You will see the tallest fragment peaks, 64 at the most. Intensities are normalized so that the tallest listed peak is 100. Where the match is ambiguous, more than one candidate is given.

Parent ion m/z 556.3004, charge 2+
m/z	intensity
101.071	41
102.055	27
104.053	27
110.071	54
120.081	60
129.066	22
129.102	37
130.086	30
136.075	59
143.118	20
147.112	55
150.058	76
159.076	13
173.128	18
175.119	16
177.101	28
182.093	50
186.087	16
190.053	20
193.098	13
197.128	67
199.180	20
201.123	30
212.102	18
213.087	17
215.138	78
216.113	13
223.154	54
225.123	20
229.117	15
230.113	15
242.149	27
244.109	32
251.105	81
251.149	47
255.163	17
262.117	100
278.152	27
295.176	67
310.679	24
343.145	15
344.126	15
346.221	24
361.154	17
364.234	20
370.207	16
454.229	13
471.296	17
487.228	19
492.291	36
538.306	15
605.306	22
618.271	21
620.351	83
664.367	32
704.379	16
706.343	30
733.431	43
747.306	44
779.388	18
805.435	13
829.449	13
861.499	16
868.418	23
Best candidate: HILQQLQTM
Match confidence: 99%
PTMs: none | Elemental formula: C48H82N14O14S | Share of listed intensity explained: 32% | Cleavages seen: 7 of 8 | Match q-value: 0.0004 | Source protein: Small ribosomal subunit protein eS19x (RPS19C, Q9FNP8) | Cleavage: one end was not made by the enzyme | Stretches of unproven order: H1-I2
Fragment annotation: 101.071 immonium Q | 104.053 immonium M | 110.071 immonium H | 150.058 y1 | 223.154 a2 | 251.105 y2 | 251.149 b2 | 310.679 b5++ | 346.221 b3-H2O | 361.154 y3-H2O | 364.234 b3 | 370.207 internal LQQ | 492.291 b4 | 620.351 b5 | 733.431 b6 | 861.499 b7

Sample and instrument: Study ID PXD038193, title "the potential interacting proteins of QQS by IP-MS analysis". Organism of origin: Arabidopsis thaliana. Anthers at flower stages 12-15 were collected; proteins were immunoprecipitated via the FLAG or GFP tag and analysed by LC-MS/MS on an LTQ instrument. Conditions of this sample: material: anthers; time: flower stage 12-15; genotype: QQS overexpression (35S:QQS-GFP); extract: anti-GFP immunoprecipitation. Enzymatic digestion was performed using trypsin. Spectra from LTQ, fragmentation method HCD.